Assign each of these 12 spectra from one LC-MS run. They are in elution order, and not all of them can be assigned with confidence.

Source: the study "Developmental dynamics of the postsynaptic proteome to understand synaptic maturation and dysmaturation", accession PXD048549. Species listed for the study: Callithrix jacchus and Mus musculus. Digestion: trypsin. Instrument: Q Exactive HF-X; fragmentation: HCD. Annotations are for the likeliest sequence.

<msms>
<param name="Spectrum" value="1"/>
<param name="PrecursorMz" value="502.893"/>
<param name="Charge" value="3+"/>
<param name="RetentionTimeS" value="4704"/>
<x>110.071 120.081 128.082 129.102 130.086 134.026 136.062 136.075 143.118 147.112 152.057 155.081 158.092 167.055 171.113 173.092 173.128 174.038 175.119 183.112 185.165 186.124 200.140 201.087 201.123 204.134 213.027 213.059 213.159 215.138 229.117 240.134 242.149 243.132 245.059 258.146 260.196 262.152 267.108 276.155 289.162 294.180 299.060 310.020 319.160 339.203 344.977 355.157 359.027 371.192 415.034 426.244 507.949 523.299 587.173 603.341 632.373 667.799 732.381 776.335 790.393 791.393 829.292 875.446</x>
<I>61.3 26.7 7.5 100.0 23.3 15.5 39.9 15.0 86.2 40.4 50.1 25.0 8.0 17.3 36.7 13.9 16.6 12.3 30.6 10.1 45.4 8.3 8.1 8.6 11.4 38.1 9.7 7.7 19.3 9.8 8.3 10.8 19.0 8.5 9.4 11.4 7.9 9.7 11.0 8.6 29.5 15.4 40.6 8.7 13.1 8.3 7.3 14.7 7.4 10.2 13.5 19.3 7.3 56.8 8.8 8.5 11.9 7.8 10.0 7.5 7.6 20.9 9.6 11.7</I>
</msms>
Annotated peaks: 175.119 = y1+ | 426.244 = y4+ | 523.299 = y5+ | 262.152 = y5++ | 158.092 = y1-NH3+ | 587.173 = b5-H2O+ | 829.292 = b7-H2O+ | 110.071 = imm H
Best candidate: QC(cm)AEDIEHPPPGR
Confidence in the match: tentative, 50%
Alternative assignments: ALWHFSC(cm)DVADGK [speculative, 15%]
Neutral mass: 1505.657 Da

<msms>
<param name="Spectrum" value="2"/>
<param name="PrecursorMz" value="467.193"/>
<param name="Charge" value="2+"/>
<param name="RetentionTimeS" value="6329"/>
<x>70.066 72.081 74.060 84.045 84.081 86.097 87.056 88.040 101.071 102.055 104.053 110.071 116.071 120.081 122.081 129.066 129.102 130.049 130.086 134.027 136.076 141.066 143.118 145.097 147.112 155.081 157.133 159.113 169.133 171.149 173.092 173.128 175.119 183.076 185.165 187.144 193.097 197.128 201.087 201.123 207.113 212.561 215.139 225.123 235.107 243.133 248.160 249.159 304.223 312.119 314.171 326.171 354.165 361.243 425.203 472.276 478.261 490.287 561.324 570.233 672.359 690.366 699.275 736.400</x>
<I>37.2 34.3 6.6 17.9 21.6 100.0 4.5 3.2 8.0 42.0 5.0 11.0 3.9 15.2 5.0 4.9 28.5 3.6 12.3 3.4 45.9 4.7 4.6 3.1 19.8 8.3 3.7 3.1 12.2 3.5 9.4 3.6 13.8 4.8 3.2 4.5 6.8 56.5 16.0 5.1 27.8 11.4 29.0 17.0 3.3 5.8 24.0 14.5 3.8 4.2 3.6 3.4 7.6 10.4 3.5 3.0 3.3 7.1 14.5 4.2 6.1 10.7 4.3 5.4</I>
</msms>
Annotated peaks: none
Best candidate: unidentified
Neutral mass: 932.371 Da

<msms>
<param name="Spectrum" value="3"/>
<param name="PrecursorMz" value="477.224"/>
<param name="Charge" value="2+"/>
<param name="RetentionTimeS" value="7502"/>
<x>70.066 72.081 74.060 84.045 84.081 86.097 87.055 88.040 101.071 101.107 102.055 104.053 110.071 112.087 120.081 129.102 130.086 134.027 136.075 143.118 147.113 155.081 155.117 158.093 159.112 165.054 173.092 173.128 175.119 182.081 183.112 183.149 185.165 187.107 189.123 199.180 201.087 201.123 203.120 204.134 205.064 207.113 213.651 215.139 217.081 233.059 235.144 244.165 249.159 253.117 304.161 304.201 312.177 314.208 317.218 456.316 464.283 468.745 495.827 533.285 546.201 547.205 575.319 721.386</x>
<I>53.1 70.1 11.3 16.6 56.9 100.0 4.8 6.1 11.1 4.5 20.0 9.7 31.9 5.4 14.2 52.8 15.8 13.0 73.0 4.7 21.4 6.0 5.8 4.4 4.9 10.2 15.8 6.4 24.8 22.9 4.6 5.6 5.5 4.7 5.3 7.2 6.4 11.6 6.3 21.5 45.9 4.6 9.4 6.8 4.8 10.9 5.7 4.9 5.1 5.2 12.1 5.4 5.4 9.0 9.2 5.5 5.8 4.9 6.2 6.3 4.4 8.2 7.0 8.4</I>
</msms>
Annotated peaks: 147.113 = y1+ | 204.134 = y2+ | 317.218 = y3+ | 464.283 = y4+ | 721.386 = y6+ | 233.059 = b2+ | 129.102 = y1-H2O+ | 130.086 = y1-NH3+ | 187.107 = y2-NH3+ | 575.319 = y5-NH3+ | 205.064 = a2+ | 84.045 = imm E-H2O | 84.081 = imm K-NH3 | 86.097 = imm L/I | 101.071 = imm Q | 101.107 = imm K | 102.055 = imm E | 120.081 = imm F
Best candidate: AC(cm)EQFLGK
Confidence in the match: fair, 75%
Alternative assignments: none
Neutral mass: 952.433 Da

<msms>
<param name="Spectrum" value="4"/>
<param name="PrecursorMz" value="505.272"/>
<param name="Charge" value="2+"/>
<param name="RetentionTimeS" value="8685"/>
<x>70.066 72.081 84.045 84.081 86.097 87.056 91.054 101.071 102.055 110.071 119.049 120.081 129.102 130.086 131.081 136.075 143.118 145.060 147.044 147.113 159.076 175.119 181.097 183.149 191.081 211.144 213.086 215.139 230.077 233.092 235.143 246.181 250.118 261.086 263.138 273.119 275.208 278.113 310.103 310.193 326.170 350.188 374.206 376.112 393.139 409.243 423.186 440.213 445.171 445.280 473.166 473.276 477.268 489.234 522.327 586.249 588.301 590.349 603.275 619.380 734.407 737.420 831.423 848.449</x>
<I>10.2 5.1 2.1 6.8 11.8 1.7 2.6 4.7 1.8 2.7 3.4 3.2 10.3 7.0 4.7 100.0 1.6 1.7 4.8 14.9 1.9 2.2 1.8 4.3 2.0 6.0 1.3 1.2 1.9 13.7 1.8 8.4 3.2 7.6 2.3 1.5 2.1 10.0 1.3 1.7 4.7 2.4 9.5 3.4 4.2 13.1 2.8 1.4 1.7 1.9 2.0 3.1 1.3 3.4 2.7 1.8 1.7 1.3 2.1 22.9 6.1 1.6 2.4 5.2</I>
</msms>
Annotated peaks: 147.113 = y1+ | 275.208 = y2+ | 477.268 = y4+ | 590.349 = y5+ | 737.420 = y6+ | 145.060 = b2+ | 273.119 = b3+ | 129.102 = y1-H2O+ | 130.086 = y1-NH3+ | 848.449 = y7-NH3+ | 603.275 = b6-NH3+ | 84.045 = imm Q-NH3 | 84.081 = imm K-NH3 | 86.097 = imm L/I | 101.071 = imm Q | 120.081 = imm F
Best candidate: SGQFLSDKK
Confidence in the match: good, 90%
Alternative assignments: none
Neutral mass: 1008.529 Da

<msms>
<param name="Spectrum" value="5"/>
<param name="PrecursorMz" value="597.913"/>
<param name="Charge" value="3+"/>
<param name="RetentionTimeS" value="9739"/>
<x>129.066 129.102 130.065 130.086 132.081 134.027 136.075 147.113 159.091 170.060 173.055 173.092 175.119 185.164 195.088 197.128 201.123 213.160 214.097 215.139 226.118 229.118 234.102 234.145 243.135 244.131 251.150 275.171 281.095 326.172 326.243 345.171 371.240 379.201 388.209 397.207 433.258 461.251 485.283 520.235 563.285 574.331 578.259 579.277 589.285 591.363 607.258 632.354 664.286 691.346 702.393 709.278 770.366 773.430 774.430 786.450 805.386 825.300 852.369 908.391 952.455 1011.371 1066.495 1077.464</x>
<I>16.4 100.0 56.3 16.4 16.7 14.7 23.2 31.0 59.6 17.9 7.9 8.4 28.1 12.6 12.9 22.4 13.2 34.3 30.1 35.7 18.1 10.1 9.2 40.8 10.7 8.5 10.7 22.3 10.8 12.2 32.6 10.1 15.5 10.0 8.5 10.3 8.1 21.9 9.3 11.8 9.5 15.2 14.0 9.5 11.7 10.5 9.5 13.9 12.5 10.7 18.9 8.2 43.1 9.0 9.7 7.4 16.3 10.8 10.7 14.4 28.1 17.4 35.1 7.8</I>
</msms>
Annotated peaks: 147.113 = y1+ | 234.145 = y2+ | 520.235 = y6+ | 607.258 = y7+ | 664.286 = y8+ | 825.300 = y9+ | 1011.371 = y11+ | 709.278 = y14++ | 129.102 = y1-H2O+ | 130.086 = y1-NH3+ | 195.088 = y4-NH3++ | 345.171 = a2+ | 136.075 = imm Y | 159.091 = imm W
Best candidate: WWYDKGEC(cm)GSGGGDSK selected as M+2
Confidence in the match: firm, 99%
Alternative assignments: none
Neutral mass: 1790.717 Da (M+2 peak)

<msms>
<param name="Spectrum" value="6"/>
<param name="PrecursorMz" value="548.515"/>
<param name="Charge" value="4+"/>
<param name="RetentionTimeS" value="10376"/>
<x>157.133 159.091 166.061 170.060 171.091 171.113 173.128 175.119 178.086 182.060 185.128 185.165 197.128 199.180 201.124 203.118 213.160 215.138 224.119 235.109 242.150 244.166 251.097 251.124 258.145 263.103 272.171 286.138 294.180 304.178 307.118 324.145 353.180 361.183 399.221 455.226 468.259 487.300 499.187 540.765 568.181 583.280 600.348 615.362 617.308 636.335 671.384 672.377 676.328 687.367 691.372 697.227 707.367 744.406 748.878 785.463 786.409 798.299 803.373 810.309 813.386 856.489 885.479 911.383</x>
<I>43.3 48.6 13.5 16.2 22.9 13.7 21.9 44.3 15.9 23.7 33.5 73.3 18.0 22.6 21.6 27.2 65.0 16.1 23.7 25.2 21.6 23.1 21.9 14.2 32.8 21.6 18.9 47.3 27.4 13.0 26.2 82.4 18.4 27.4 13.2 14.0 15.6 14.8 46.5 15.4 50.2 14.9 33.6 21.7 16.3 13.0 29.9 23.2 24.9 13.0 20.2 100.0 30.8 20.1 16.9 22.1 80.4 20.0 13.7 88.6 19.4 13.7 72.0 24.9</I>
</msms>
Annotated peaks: 294.180 = y2+ | 197.128 = y3++ | 636.335 = y5+ | 707.367 = y6+ | 324.145 = b2+ | 159.091 = imm W
Best candidate: WHPDKNPENHDIANEVFK selected as M+1
Confidence in the match: fair, 70%
Alternative assignments: none
Neutral mass: 2190.031 Da (M+1 peak)

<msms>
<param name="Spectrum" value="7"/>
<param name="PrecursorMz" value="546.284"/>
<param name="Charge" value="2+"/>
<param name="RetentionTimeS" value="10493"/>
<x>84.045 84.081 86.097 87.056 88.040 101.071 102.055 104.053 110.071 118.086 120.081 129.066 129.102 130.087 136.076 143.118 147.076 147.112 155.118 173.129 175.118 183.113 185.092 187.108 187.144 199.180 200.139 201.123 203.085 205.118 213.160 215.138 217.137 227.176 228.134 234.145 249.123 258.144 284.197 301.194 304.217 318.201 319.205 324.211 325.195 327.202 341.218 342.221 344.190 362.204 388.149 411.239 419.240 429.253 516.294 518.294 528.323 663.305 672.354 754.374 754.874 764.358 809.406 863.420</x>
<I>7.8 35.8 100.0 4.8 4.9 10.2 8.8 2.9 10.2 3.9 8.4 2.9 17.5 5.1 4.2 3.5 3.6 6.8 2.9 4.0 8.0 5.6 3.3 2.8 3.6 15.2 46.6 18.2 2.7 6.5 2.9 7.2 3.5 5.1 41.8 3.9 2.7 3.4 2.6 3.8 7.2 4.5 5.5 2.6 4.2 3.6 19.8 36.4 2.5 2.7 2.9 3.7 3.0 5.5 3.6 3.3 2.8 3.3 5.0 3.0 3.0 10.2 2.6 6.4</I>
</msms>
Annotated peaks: 175.118 = y1+ | 663.305 = y5+ | 764.358 = y6+ | 863.420 = y7+ | 228.134 = b2+ | 327.202 = b3+ | 87.056 = a1+ | 200.139 = a2+ | 84.045 = imm E-H2O | 86.097 = imm L/I | 102.055 = imm E | 104.053 = imm M
Best candidate: NLVTEEVMR selected as M+1
Confidence in the match: good, 85%
Alternative assignments: none
Neutral mass: 1090.553 Da (M+1 peak)

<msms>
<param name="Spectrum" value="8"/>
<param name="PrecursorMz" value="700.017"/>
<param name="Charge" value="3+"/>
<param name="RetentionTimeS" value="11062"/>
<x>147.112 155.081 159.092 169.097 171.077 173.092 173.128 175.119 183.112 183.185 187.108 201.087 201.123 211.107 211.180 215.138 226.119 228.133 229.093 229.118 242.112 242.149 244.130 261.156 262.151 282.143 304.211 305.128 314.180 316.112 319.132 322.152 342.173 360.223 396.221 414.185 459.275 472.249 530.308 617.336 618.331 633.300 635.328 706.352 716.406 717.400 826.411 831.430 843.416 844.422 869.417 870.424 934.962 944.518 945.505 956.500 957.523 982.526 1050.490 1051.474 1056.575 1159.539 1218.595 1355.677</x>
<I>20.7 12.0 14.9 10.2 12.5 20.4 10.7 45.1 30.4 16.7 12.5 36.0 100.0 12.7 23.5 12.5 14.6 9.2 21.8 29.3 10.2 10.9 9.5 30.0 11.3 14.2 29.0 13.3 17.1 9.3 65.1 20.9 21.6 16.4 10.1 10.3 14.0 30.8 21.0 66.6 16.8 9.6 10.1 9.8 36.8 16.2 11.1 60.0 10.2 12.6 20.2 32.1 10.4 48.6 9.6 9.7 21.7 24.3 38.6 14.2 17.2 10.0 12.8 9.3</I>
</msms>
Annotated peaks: 175.119 = y1+ | 530.308 = y5+ | 617.336 = y6+ | 716.406 = y7+ | 831.430 = y8+ | 944.518 = y9+ | 1355.677 = y12+ | 934.962 = y17++ | 229.118 = b2+ | 826.411 = y15-NH3++ | 211.107 = b2-H2O+ | 282.143 = b3-H2O+ | 201.123 = a2+ | 314.180 = int(QGK)
Best candidate: EVAEQGKHC(cm)ILDVSANAVR selected as M+1
Confidence in the match: firm, 99%
Alternative assignments: none
Neutral mass: 2097.029 Da (M+1 peak)

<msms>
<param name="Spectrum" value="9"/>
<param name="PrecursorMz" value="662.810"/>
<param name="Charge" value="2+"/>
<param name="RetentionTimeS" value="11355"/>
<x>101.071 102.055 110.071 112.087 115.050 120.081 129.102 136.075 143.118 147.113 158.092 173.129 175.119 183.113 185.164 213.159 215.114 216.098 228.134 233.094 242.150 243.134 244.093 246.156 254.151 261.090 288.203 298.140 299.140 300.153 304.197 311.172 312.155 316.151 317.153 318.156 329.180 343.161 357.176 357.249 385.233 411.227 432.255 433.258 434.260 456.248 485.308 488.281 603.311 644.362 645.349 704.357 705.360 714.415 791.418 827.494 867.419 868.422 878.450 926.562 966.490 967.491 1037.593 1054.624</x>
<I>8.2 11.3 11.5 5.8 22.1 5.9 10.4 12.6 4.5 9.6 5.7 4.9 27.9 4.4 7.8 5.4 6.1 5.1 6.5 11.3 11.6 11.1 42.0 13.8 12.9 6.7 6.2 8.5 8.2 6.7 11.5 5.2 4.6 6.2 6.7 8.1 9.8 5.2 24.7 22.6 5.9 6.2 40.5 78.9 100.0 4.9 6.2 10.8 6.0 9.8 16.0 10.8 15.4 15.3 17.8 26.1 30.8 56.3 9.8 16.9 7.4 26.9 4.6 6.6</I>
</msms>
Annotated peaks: 175.119 = y1+ | 791.418 = y6+ | 878.450 = y7+ | 261.090 = b2+ | 158.092 = y1-NH3+ | 233.094 = a2+ | 101.071 = imm Q | 112.087 = imm R-NH3 | 120.081 = imm F
Best candidate: VC(cm)GQSPPFQFR selected as M+1
Confidence in the match: tentative, 60%
Alternative assignments: none
Neutral mass: 1323.605 Da (M+1 peak)

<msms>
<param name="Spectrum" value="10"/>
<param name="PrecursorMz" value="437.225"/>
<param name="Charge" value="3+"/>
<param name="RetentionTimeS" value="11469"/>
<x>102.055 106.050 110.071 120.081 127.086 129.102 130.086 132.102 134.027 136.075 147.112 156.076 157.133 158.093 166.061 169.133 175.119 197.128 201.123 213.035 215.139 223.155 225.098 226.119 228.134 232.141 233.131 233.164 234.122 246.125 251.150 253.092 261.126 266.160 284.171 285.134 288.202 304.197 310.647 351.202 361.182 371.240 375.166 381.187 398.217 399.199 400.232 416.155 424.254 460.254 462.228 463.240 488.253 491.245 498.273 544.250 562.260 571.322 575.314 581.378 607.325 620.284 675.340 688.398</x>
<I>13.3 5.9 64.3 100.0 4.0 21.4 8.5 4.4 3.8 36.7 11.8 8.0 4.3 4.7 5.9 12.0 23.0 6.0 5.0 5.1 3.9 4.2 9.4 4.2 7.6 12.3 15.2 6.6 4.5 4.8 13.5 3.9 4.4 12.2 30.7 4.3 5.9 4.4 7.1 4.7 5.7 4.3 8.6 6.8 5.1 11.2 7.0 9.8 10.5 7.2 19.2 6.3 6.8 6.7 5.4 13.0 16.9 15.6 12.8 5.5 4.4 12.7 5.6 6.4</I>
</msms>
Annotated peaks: 147.112 = y1+ | 284.171 = y2+ | 399.199 = y3+ | 562.260 = y4+ | 675.340 = y5+ | 261.126 = b2+ | 375.166 = b4+ | 488.253 = b5+ | 129.102 = y1-H2O+ | 130.086 = y1-NH3+ | 266.160 = y2-H2O+ | 381.187 = y3-H2O+ | 544.250 = y4-H2O+ | 197.128 = b2-CH4SO+ | 424.254 = b5-CH4SO+ | 571.322 = b6-CH4SO+ | 233.131 = a2+ | 460.254 = a5+ | 225.098 = int(N(deam)H-CO) | 228.134 = int(IGG) | 253.092 = int(N(deam)H) | 416.155 = int(YN(deam)H) | 110.071 = imm H | 120.081 = imm F | 136.075 = imm Y
Best candidate: M(ox)IGGLFIYN(deam)HK
Confidence in the match: firm, 98%
Alternative assignments: none
Neutral mass: 1308.653 Da

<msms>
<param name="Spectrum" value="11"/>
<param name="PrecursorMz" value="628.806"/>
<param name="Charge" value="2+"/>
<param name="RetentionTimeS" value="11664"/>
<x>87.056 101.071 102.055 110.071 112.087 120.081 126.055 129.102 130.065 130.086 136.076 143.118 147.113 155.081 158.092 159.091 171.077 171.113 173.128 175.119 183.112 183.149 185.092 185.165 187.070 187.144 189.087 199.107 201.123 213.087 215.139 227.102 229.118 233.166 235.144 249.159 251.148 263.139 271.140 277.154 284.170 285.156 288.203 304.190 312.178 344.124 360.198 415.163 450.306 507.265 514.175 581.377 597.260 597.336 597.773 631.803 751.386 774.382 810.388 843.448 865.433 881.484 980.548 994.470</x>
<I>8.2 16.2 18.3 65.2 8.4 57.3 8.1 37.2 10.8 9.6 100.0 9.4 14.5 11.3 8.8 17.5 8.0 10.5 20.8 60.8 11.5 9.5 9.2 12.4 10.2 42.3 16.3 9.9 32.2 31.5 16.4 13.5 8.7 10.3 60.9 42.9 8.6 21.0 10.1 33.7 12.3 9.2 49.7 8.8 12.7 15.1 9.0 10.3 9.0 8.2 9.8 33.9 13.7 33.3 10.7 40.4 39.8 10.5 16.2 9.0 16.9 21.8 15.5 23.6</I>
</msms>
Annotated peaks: 175.119 = y1+ | 360.198 = y3+ | 507.265 = y4+ | 751.386 = y6+ | 865.433 = y7+ | 994.470 = y8+ | 263.139 = b2+ | 158.092 = y1-NH3+ | 235.144 = a2+ | 87.056 = imm N | 101.071 = imm Q | 102.055 = imm E | 112.087 = imm R-NH3 | 120.081 = imm F | 136.076 = imm Y
Best candidate: YVENPFFGQR
Confidence in the match: firm, 99%
Alternative assignments: none
Neutral mass: 1255.597 Da

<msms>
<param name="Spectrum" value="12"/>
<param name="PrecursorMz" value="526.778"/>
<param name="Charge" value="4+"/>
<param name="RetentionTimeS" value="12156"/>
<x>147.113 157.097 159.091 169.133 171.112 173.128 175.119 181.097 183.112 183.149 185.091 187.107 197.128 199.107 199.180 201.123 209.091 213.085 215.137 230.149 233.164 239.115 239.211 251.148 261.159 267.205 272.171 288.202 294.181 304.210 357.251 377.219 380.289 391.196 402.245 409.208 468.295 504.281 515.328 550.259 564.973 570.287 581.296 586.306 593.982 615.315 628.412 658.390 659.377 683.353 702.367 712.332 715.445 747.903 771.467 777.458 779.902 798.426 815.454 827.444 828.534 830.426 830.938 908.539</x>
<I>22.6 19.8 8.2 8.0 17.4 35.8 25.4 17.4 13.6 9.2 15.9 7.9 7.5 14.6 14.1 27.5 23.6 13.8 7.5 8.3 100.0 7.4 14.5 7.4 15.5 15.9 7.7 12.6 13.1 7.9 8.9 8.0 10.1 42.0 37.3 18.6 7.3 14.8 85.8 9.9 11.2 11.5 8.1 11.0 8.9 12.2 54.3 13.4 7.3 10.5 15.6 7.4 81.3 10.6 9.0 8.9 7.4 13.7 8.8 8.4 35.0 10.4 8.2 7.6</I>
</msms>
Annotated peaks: 175.119 = y1+ | 288.202 = y2+ | 402.245 = y4+ | 515.328 = y5+ | 628.412 = y6+ | 715.445 = y7+
Best candidate: QGRSC(cm)GVLGSEKESLIGGIR
Confidence in the match: fair, 80%
Alternative assignments: none
Neutral mass: 2103.083 Da